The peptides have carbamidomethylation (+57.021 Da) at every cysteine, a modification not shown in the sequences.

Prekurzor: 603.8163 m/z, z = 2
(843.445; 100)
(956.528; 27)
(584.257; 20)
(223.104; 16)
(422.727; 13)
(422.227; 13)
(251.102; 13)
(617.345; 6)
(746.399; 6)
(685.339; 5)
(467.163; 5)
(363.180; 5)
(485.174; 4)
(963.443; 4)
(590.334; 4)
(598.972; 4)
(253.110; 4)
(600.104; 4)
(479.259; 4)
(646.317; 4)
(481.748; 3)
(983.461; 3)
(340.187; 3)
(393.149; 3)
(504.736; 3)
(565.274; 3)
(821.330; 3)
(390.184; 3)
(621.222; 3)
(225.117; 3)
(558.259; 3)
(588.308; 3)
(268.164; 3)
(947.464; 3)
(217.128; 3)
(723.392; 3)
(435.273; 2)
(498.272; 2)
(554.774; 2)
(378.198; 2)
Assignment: SYITHDMIVK
Confidence: doubtful, 35%
Precursor neutral mass: 1205.618 Da
Annotation: 843.445 (y7) | 422.227 (y7^2+) | 956.528 (y8) | 251.102 (b2) | 588.308 (y5-NH3) | 363.180 (y6-NH3^2+) | 223.104 (a2) | 422.727 (y7^2+ isotope)

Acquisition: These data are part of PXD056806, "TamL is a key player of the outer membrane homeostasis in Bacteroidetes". Species: Flavobacterium johnsoniae. The study asks what the TamA-like lipoprotein TamL does in the Bacteroidota Flavobacterium johnsoniae, using an IPTG-controlled TamL depletion strain. Cells were grown with IPTG (TamL expressed) or without it (TamL depleted), and outer membrane fractions and outer membrane vesicles were compared by label-free proteomics, with lipidomics and pull-downs as further analyses. Sample conditions: medium: CYE medium. Cleavage enzyme: trypsin. Spectra were acquired on timsTOF Pro.